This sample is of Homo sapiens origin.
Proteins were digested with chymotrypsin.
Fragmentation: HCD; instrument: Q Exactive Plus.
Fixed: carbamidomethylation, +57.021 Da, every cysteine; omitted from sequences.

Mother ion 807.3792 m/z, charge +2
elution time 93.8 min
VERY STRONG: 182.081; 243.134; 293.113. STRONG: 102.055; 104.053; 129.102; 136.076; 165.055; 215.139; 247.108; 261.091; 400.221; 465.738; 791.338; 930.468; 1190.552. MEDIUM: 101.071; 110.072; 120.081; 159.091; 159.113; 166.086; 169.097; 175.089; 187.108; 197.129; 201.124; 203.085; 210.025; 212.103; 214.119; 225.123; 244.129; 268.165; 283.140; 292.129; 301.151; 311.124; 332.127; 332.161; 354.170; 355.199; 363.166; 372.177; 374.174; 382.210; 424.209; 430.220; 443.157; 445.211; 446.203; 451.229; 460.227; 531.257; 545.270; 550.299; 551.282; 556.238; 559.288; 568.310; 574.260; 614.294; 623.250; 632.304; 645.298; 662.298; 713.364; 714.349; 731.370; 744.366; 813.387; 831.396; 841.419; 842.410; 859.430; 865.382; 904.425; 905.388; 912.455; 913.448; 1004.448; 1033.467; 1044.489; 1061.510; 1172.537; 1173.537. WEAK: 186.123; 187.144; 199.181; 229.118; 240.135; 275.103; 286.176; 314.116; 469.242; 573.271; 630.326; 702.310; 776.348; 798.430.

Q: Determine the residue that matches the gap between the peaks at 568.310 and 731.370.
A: Subtraction gives 163.060, which matches the residue mass of tyrosine (Y) (163.063).

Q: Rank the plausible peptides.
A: VSVNPAYQAMELEY
Assignment confidence: very high
Competing matches: n/a

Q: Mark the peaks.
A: 182.08 y1+, 311.12 y2+, 424.21 y3+, 187.11 b2+, 286.18 b3+, 400.22 b4+, 568.31 b6+, 731.37 b7+, 859.43 b8+, 930.47 b9+, 1061.51 b10+, 1190.55 b11+, 293.11 y2-H2O+, 865.38 y7-H2O+, 169.10 b2-H2O+, 268.17 b3-H2O+, 382.21 b4-H2O+, 550.30 b6-H2O+, 551.28 b6-NH3+, 713.36 b7-H2O+, 714.35 b7-NH3+, 841.42 b8-H2O+, 842.41 b8-NH3+, 912.46 b9-H2O+, 913.45 b9-NH3+, 1044.49 b10-NH3+, 1172.54 b11-H2O+, 159.11 a2+, 175.09 internal AM-CO, 186.12 internal VN-CO, 203.09 internal AM, 212.10 internal NP, 214.12 internal VN, 215.14 internal EL-CO, 225.12 internal EL-H2O, 243.13 internal EL, 261.09 internal ME, 283.14 internal NPA, 292.13 internal YQ, 301.15 internal SVN, 314.12 internal AME-H2O, 332.13 internal AME, 332.16 internal PAY, 363.17 internal AYQ, 372.18 internal ELE, 374.17 internal MEL, 445.21 internal AMEL, 446.20 internal NPAY, 531.26 internal PAYQA, 662.30 internal PAYQAM, 101.07 imm. Q, 102.06 imm. E, 104.05 imm. M, 136.08 imm. Y, 1173.54 b11-H2O+ isotope

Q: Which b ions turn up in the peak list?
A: b2, b3, b4, b6, b7, b8, b9, b10 and b11.

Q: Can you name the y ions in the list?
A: y1, y2 and y3.

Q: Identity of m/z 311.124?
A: m/z 311.124 is due to y2+, that is, the last 2 residues (EY), charge 1+.